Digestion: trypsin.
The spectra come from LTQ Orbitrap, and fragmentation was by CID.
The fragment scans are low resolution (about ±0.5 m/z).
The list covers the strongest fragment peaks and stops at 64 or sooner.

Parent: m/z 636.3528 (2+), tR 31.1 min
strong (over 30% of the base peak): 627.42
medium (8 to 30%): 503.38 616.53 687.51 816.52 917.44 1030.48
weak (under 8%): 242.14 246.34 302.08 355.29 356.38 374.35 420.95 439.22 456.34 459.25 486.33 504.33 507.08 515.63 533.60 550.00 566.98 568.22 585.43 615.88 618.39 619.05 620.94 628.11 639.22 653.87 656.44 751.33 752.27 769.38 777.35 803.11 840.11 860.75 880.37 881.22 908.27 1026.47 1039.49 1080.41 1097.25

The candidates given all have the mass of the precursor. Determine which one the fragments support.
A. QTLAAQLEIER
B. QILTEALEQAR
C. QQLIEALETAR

B = QILTEALEQAR. The b and y ions that match come to 1 for A, 18 for B and 3 for C.

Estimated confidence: almost certain
Peak labels:
ion	m/z
b2+	242.14
y2+	246.34
b3+	355.29
y3+	374.35
b4-NH3+	439.22
y8++	459.25
y4+	503.38
y4+ isotope	504.33
y5+	616.53
precursor-H2O++	627.42
y6+	687.51
b7+	769.38
y7+	816.52
y8+	917.44
y9+	1030.48